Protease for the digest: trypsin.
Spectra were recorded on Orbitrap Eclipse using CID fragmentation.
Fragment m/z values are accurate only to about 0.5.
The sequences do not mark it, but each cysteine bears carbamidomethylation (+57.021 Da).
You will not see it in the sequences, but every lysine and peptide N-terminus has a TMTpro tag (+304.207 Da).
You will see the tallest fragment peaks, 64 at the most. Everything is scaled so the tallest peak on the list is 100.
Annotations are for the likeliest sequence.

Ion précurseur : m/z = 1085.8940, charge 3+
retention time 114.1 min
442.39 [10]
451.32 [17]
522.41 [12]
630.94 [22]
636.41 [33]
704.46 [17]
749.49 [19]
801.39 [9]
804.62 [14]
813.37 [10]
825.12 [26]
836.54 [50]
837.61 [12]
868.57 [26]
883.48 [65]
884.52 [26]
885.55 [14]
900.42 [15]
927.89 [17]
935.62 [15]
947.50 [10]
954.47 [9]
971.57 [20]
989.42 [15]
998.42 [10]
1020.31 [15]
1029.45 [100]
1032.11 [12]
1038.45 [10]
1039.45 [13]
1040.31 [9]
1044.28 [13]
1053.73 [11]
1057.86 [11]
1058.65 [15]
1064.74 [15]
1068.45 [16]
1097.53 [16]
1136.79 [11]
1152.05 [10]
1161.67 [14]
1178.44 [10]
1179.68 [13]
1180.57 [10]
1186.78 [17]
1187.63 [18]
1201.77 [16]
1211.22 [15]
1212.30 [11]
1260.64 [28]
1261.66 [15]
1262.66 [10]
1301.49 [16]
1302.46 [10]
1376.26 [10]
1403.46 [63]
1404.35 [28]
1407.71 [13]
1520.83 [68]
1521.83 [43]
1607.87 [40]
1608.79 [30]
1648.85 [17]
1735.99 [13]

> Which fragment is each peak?
y1 +K at 451.32; y2 +A at 522.41; y3 +N at 636.41; y4 +L at 749.49; y5 +S at 836.54; y6 +V at 935.62; y7 +E at 1064.74; y8 +D at 1179.68; y11 +PWW at 1648.85; y11(2+) at 825.12; y12 +S at 1735.99; y12(2+) at 868.57; y14(2+) +FI at 998.42; b6 at 1097.53; b7 +Y at 1260.64; b8 +F at 1407.71; b9 +I at 1520.83; b10 +S at 1607.87; b10(2+) at 804.62; b20(2+) at 1403.46; b15-H2O(2+) at 1152.05; b16-H2O(2+) at 1201.77; y16(2+) or y8-H2O at 1161.67; y5 M+1 at 837.61; y8 M+1 at 1180.57; b7 M+1 at 1261.66; b9 M+1 at 1521.83; b10 M+1 at 1608.79

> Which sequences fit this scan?
1. ILNCEYYFISPWWDEVSLNAK (secure, 99%)

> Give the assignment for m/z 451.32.
The signal at m/z 451.32 is annotated y1: the last residue (K), charge 1+.

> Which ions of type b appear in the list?
b6, b7, b8, b9, b10 and b20.